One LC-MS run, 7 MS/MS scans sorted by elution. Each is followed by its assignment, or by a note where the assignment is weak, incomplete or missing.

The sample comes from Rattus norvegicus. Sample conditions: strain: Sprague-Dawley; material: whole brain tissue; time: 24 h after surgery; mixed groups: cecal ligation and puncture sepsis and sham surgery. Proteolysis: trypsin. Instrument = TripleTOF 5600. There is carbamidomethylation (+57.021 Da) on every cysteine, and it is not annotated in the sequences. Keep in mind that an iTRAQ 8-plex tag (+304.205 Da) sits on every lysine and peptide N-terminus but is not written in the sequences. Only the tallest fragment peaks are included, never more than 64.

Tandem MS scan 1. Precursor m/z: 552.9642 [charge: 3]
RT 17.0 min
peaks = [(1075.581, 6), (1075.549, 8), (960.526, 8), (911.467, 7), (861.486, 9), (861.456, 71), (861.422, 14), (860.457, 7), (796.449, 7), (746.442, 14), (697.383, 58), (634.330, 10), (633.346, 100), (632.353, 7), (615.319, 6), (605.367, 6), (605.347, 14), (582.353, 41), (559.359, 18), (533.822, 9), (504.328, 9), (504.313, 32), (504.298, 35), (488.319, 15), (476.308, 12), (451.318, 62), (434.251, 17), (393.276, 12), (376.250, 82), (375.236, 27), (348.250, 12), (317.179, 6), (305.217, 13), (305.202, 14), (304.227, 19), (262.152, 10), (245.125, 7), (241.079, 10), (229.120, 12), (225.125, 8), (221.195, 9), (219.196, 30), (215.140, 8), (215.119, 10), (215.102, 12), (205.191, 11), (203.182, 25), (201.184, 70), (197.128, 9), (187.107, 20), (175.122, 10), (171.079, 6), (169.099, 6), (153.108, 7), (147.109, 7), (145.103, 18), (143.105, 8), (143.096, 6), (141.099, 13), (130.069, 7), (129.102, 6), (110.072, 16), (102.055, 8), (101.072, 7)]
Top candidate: AQELDVDMK [almost certain, 99%]
Mods: only the fixed ones
Assignments:
Imm-E 102.055
internal DV-CO 187.107
internal DV 215.102
a1 348.250
b1 376.250
y1 451.318
a2 476.308
b2 504.313
y2 582.353
a3 605.347
b3 633.346
y3 697.383
b4 746.442
y4 796.449
b5 861.456
y5 911.467
b6 960.526
b7 1075.549

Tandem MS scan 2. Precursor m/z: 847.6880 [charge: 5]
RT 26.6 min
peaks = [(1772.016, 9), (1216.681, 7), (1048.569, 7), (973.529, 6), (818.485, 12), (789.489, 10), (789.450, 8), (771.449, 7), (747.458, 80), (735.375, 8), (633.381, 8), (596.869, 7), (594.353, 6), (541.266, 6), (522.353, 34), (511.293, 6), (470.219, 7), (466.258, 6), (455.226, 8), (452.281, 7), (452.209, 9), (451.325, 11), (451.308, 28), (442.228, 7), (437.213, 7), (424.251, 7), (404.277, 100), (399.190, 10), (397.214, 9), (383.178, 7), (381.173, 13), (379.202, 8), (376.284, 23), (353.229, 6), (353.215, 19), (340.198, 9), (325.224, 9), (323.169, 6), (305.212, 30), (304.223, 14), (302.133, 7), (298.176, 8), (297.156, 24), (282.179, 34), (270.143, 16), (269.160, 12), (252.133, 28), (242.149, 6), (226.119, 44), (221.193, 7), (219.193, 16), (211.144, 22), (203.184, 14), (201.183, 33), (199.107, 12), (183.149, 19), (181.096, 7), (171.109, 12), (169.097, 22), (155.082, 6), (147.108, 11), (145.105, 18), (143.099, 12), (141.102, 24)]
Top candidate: VPATSKPSPTPTPTPAGAASPLAAVAAPATEAPQAK [about even, 60%]; alternatively anything else [about even, 40%]
Assignments:
internal AAV 242.149
internal PAT-H2O 252.133
internal PAT 270.143
internal PLA 282.179
internal ATE 302.133
cleaved tag 305.212
internal PLAA 353.215
a1 376.284
b1 404.277
y1 451.325
internal PLAAV 452.281
internal PATEA 470.219
y2 522.353
b6^2 596.869
y3-NH3 633.381
y4 747.458
y5 818.485
y20^2 1048.569
y9 1216.681

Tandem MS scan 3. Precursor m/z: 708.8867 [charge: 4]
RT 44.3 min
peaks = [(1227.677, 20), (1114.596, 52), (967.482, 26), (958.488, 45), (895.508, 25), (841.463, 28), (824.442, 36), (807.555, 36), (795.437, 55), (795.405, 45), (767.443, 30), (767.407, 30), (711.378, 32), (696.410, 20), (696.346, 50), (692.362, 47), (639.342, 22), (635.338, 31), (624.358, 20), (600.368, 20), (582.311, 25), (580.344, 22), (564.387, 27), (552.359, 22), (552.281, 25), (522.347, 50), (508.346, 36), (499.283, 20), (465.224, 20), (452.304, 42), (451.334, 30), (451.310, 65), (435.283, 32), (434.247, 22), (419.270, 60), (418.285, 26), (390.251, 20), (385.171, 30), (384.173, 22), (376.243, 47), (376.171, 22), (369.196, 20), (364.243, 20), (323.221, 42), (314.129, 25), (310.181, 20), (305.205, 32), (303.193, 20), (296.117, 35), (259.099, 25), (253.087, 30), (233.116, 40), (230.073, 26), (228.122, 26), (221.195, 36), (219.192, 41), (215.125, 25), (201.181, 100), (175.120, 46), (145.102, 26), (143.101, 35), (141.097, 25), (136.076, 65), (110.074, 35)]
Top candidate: NYGGVYVGLPSEAVNIASSQAK [highly likely, 90%]
Mods: only the fixed ones
Assignments:
Imm-Y 136.076
y1 451.310
y2 522.347
b2 582.311
b3 639.342
b4 696.346
b5 795.437
y6 895.508
b6 958.488
b8 1114.596
b9 1227.677

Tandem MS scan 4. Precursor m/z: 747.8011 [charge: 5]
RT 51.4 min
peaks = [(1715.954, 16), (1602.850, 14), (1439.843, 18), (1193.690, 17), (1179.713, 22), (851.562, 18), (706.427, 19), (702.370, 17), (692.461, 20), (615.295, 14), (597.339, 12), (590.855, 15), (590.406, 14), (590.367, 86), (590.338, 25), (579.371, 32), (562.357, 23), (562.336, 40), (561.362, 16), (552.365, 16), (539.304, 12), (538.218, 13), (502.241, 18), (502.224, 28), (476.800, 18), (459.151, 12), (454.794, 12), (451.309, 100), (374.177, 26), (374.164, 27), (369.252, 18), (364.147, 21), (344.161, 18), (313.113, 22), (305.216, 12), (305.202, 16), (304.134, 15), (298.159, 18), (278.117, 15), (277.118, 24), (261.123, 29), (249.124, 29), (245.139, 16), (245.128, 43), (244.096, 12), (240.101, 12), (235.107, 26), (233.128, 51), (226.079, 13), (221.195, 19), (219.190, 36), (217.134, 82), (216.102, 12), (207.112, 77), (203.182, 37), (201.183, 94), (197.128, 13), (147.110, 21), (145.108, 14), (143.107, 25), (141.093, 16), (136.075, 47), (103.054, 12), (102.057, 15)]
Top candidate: KNTLNPYYNESFSFEVPFEQIQK [highly likely, 90%]
Mods: only the fixed ones
Assignments:
Imm-Y 136.075
b3^2 476.800
y2-H2O 561.362
y2-NH3 562.357
y2 579.371
b5^2 590.367
y7^2 597.339
y3 692.461
b2 851.562
b5 1179.713
y7 1193.690
b7 1439.843

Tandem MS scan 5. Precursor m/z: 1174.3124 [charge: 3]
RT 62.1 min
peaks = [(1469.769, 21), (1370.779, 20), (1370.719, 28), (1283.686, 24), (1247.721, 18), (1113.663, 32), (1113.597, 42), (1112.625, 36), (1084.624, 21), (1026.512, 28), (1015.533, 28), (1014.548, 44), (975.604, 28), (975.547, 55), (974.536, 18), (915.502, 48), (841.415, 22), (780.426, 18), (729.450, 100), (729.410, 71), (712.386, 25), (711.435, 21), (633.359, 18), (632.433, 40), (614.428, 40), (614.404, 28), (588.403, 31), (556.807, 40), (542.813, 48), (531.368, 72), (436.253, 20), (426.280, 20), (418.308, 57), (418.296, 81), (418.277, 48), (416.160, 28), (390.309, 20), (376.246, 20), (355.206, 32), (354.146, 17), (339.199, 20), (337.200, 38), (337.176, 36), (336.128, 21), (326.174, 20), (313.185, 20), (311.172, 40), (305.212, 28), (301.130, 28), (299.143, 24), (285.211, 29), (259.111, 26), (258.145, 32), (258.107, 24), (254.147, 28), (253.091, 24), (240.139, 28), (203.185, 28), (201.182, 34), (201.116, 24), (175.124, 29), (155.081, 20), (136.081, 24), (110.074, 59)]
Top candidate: ILTVEDHYYEGGIGEAVSAVVVGEPGVTVTR [highly likely, 90%]
Mods: only the fixed ones
Assignments:
Imm-H 110.074
internal PGV 254.147
internal GEA 258.107
internal AVS 258.145
cleaved tag 305.212
a1 390.309
b1 418.296
b7^2 556.807
b3-H2O 614.428
b3 632.433
y13-H2O^2 633.359
y7-NH3 712.386
b12^2 841.415
y9 915.502
b6 975.547
y10 1014.548
b16^2 1026.512
a7 1084.624
b7 1112.625
y14 1370.779

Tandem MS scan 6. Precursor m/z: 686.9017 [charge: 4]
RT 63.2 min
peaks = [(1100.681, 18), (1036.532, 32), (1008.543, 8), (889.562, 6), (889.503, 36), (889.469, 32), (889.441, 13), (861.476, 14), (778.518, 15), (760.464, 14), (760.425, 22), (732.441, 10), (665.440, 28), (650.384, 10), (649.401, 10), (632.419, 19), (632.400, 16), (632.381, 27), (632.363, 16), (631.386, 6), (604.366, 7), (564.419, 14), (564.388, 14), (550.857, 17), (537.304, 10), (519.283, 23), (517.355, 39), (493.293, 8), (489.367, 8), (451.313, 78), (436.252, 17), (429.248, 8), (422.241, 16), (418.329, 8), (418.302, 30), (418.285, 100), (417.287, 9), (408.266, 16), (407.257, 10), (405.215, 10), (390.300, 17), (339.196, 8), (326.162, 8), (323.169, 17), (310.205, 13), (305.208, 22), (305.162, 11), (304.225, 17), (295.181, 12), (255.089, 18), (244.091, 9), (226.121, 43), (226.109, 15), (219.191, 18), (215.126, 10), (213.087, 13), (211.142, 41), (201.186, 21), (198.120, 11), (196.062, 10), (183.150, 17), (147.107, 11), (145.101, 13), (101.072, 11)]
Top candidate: LVDQEFLADPLVPPQLTIK [highly likely, 90%]
Mods: only the fixed ones
Assignments:
Imm-Q 101.072
a1 390.300
b1 418.302
internal VPPQ 422.241
y1 451.313
a2 489.367
b2 517.355
internal PPQLT 537.304
y7^2 550.857
internal PLVPPQ 632.381
b3 632.400
y3 665.440
b4 760.464
b5 889.503
y5-NH3 889.562
y7 1100.681

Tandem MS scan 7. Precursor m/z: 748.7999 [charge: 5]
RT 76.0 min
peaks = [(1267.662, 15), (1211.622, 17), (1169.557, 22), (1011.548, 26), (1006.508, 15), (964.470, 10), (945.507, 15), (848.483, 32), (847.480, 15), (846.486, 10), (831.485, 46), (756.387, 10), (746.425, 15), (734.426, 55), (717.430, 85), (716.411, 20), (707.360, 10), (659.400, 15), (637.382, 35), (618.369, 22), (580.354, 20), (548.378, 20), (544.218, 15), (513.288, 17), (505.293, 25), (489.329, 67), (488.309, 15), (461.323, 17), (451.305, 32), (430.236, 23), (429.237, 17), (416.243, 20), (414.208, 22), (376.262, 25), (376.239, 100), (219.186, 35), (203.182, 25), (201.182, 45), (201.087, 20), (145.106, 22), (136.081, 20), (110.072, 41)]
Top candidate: ALIDMYAEGVADLDEIVLHYPYIPPGEK [highly likely, 90%]
Mods: only the fixed ones
Assignments:
Imm-H 110.072
y5^2 416.243
b2 489.329
y2 580.354
y3 637.382
y4-H2O 716.411
b4 717.430
y4 734.426
y5 831.485
b5 848.483
b6 1011.548
b8 1211.622